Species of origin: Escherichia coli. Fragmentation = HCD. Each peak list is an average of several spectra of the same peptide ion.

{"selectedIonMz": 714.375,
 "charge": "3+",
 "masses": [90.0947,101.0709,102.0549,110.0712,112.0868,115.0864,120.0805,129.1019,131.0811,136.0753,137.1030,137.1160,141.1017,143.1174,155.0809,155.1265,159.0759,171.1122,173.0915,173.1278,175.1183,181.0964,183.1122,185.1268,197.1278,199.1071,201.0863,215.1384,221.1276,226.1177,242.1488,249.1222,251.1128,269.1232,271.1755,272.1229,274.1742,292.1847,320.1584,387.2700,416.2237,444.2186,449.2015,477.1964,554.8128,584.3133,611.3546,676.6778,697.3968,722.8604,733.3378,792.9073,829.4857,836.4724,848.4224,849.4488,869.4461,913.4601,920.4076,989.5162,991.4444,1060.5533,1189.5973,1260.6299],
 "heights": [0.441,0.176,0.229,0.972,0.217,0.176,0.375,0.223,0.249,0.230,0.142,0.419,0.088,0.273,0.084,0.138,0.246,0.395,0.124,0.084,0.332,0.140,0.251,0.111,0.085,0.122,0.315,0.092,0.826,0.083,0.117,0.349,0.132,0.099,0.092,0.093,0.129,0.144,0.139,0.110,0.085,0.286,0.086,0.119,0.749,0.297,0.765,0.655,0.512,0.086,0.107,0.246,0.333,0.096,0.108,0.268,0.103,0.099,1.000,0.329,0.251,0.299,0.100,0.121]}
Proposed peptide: SAERPTYDAPTVRPGSPARL (fairly confident, 90%)
Formula: C92H149N29O30 | Monoisotopic mass: 2140.1025 Da | Backbone bonds with an ion: 5 of 19
Marked peaks:
102.0549 → imm E
112.0868 → imm R-NH3
131.0811 → a2
136.0753 → imm Y
159.0759 → b2
271.1755 → y2-NH3
416.2237 → a4
444.2186 → b4
477.1964 → internal PTYD
611.3546 → y12²⁺
697.3968 → y7
722.8604 → b13²⁺
836.4724 → y8-NH3
849.4488 → y16²⁺
920.4076 → b8
991.4444 → b9